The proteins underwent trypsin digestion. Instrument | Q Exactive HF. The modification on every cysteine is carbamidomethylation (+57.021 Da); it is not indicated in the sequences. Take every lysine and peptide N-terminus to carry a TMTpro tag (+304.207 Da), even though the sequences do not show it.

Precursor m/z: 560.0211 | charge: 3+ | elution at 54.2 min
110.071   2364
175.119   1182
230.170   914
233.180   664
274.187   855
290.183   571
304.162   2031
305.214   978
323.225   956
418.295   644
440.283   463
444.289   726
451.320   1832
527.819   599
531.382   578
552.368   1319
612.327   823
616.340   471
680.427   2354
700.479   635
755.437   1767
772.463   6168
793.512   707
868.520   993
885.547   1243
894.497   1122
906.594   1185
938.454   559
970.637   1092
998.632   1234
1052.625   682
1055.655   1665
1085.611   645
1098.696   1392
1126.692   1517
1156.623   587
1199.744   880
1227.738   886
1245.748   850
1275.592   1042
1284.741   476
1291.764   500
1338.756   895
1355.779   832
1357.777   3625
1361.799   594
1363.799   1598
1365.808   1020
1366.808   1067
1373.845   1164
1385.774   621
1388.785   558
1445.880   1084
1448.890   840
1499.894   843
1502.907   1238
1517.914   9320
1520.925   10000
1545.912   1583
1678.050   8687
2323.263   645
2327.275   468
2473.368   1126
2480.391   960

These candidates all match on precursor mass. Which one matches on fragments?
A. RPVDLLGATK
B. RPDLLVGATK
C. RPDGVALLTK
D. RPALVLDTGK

A fits best. Ion types: b and y; matched: 11 for A, 7 for B, 4 for C and 2 for D.

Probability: 0.99
Peak identities: y(1) (451.320), y(2) (552.368), y(4) (680.427), y(5) (793.512), y(6) (906.594), b(4) (772.463), b(5) (885.547), b(6) (998.632), b(7) (1055.655), b(8) (1126.692), b(9) (1227.738), b(4)-NH3 (755.437), b(5)-NH3 (868.520), a(6) (970.637), a(8) (1098.696), a(9) (1199.744), precursor (1678.050), whole tag (305.214)